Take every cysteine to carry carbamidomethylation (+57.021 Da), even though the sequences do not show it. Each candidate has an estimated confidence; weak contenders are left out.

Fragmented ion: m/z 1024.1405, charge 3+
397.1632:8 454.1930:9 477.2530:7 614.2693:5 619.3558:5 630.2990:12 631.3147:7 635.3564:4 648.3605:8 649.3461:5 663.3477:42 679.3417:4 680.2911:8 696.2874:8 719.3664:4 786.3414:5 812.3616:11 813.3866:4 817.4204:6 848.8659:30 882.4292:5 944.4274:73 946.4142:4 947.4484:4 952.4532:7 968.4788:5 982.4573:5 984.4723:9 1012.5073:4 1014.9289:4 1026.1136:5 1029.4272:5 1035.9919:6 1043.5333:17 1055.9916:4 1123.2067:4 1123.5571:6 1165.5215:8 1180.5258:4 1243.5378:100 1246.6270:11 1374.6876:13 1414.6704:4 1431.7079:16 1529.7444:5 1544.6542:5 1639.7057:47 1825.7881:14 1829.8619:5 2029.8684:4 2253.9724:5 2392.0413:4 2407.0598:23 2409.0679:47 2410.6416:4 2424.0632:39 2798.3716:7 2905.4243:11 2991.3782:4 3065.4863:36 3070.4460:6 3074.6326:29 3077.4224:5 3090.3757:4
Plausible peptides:
1) GLPGPP[Oxidation]GAPGPQGFQGP[Oxidation]PGEP[Oxidation]GEP[Oxidation]GGSGPM[Oxidation]GPR	10%
2) GLPGP[Oxidation]PGAPGPQGFQGPP[Oxidation]GEP[Oxidation]GEP[Oxidation]GGSGPM[Oxidation]GPR	10%
3) GLP[Oxidation]GPPGAPGPQGFQGP[Oxidation]PGEP[Oxidation]GEP[Oxidation]GGSGPM[Oxidation]GPR	10%
Neutral mass: 3069.400 Da
Marked peaks, taking the likeliest candidate:
630.2990  y6
944.4274  y10
1243.5378  y13
1639.7057  y17
848.8659  y18^2
1014.9289  y21^2
2253.9724  y23
663.3477  b8
817.4204  b10
1246.6270  b14
1374.6876  b15
1431.7079  b16
1414.6704  b16-NH3
2424.0632  b27-NH3
635.3564  a8
454.1930  internal PGEP[Oxidation]G

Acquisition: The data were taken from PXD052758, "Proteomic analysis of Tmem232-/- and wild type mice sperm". The sample material stems from Mus musculus. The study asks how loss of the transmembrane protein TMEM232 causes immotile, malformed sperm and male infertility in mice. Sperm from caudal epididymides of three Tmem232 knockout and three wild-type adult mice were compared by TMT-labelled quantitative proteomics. The sample: material: sperm from caudal epididymis; time: 8 weeks old; multiplexed genotypes: Tmem232 knockout and wild type. The peptides result from digestion with trypsin. MS instrument: timsTOF Pro. Charge deconvolution was applied to those fragments whose charge was readable.